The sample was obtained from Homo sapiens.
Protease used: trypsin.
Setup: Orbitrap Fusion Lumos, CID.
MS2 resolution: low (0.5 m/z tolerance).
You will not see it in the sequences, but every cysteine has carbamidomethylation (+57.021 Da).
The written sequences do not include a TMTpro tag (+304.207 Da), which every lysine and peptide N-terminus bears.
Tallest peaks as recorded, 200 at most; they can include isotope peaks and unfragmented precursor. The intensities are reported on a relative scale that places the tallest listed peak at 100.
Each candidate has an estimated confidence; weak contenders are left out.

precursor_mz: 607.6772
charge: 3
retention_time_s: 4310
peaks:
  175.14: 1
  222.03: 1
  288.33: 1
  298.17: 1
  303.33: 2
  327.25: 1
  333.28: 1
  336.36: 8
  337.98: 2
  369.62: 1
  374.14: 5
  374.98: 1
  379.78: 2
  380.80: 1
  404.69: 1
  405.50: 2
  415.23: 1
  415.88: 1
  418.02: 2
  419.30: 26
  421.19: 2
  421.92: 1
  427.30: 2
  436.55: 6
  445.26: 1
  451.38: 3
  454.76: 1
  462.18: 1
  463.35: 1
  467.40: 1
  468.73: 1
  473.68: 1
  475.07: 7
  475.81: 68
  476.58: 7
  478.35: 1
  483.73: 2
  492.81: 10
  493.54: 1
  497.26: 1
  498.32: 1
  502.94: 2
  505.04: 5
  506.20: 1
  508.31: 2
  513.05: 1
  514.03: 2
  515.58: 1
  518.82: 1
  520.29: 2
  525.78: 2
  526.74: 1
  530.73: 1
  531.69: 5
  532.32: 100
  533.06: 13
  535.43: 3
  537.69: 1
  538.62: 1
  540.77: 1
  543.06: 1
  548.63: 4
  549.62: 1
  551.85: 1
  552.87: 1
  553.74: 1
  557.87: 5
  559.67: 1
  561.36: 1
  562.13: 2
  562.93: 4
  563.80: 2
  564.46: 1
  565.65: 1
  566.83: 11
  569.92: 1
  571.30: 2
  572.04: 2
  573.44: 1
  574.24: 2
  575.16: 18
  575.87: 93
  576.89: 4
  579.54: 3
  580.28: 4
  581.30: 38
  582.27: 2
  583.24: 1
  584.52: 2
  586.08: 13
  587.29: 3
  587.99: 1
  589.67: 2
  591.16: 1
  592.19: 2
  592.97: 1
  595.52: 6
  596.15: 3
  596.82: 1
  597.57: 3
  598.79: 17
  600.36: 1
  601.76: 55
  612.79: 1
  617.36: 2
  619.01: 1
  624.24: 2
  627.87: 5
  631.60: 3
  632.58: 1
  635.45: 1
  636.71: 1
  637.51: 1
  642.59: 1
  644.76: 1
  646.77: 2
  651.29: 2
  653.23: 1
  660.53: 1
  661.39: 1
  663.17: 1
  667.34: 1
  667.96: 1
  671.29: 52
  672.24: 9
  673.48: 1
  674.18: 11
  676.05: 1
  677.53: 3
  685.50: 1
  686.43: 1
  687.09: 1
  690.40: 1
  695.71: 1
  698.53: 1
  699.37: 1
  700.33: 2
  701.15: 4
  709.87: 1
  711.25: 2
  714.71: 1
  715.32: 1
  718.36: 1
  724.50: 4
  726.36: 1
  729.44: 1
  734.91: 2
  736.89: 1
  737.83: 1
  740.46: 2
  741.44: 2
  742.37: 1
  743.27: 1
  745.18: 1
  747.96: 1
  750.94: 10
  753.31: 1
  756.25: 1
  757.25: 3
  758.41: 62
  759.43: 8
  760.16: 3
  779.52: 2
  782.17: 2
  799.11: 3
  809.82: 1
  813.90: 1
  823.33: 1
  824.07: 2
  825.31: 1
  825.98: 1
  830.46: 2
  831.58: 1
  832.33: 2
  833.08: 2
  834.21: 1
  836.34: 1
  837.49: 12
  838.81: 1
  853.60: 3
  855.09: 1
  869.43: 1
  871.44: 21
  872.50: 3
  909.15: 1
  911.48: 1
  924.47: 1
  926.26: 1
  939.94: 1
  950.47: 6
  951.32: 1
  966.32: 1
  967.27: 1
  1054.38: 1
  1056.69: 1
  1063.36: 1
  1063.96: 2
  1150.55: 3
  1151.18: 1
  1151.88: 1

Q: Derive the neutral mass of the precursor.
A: That works out to 1820.010 Da: (m/z − 1.00728) × 3.

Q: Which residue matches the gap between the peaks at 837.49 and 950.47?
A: Taking the difference yields 112.98, in agreement with leucine or isoleucine (L/I), residue mass 113.08.

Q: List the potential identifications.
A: TNPGYLLSPVTAQR
Estimated probability: 99%

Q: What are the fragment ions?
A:
336.36 → y6++
374.14 → y3
374.98 → y3 iso1
379.78 → y7++
419.30 → b5++
475.81 → b6++
492.81 → y9++
520.29 → b2
532.32 → b7++
566.83 → b8-H2O++
575.87 → b8++
601.76 → precursor-H2O+++
651.29 → y12++
671.29 → y6
672.24 → y6 iso1
674.18 → b4 or b10++
724.50 → b11++
750.94 → b12-H2O++
758.41 → y7
759.43 → y7 iso1
837.49 → b5
871.44 → y8
872.50 → y8 iso1
950.47 → b6
951.32 → b6 iso1
1150.55 → b8

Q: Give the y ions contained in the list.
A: y3, y6, y7, y8, y9 and y12.

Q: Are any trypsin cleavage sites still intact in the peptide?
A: No.